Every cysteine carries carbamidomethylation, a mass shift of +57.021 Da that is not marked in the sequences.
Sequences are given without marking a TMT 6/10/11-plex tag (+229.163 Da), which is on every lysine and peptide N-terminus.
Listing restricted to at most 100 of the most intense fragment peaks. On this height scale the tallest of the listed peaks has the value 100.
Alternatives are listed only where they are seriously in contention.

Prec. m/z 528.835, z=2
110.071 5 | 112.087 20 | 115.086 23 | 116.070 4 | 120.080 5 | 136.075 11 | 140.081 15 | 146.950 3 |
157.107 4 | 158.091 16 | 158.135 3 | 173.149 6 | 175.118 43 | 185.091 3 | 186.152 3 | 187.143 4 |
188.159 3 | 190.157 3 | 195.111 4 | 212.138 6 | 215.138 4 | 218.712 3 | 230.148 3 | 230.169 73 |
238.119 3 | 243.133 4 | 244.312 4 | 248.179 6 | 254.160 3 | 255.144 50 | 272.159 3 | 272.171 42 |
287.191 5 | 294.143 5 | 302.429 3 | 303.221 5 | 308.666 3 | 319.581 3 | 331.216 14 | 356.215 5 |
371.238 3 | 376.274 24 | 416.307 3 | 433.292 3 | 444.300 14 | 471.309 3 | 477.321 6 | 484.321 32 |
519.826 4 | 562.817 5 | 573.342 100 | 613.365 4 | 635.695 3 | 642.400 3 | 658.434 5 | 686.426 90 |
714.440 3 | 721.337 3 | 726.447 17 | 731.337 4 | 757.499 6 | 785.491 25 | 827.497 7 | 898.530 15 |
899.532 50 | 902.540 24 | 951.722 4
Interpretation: TLELVPR
Confidence: very strong, 99%
Modified residues: only the fixed ones
Molecular formula: C45[13C]4H86N11[15N]O13
Neutral mass: 1055.655 Da
Order not shown by the fragments: none
Explained peaks: 112.087 -> imm. R-NH3 | 157.107 -> y1-H2O | 158.091 -> y1-NH3 | 175.118 -> y1 | 215.138 -> LE-CO internal | 230.169 -> whole tag | 243.133 -> LE internal | 254.160 -> y2-H2O | 255.144 -> y2-NH3 | 272.171 -> y2 | 303.221 -> a1 | 331.216 -> b1 | 356.215 -> LEL internal | 371.238 -> y3 | 416.307 -> a2 | 444.300 -> b2 | 484.321 -> y4 | 519.826 -> prec-H2O++ | 573.342 -> b3 | 613.365 -> y5 | 658.434 -> a4 | 686.426 -> b4 | 726.447 -> y6 | 757.499 -> a5 | 785.491 -> b5

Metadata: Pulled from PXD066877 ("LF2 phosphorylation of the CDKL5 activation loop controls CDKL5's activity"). The sample comes from Chlamydomonas reinhardtii. Sample details: method: TMT 6-plex, Q Exactive Plus. Digestion was done with trypsin. Precursor fragmentation: HCD.